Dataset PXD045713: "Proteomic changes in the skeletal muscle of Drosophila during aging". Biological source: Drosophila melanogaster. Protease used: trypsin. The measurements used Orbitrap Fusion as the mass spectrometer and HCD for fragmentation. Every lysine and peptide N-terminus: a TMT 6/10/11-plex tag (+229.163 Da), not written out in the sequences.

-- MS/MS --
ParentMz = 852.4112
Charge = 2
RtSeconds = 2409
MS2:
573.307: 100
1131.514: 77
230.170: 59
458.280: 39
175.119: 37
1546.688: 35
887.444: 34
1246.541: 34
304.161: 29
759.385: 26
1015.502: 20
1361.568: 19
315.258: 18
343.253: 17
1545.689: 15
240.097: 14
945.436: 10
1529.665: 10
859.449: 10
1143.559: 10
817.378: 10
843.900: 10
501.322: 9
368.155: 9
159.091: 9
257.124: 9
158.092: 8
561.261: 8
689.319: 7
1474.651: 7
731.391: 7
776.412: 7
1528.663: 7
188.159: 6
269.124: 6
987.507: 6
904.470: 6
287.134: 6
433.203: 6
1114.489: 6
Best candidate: LDDWQQQQEER
Confidence in the match: high
Close rivals: none
Elemental formula: C69[13C]4H111N20[15N]O26 | Calculated monoisotopic mass: 1702.8114 Da | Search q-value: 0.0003 | From protein: Tiggrin (Tig, Q9VMD9) | Position in protein: 344-354 | Residues the ladder does not order: none
Interpreted peaks: y1-17 158.09; immonium W 159.09; y1 175.12; whole tag 230.17; internal QQ 257.12; y2-17 287.13; y2 304.16; a1 315.26; b1 343.25; y3 433.20; b2 458.28; y4 561.26; b3 573.31; y5 689.32; a4 731.39; b4 759.39; y6 817.38; prec-17^2 843.90; a5 859.45; b5 887.44; y7 945.44; a6 987.51; b6 1015.50; y8-17 1114.49; y8 1131.51; b7 1143.56; y9 1246.54; y10 1361.57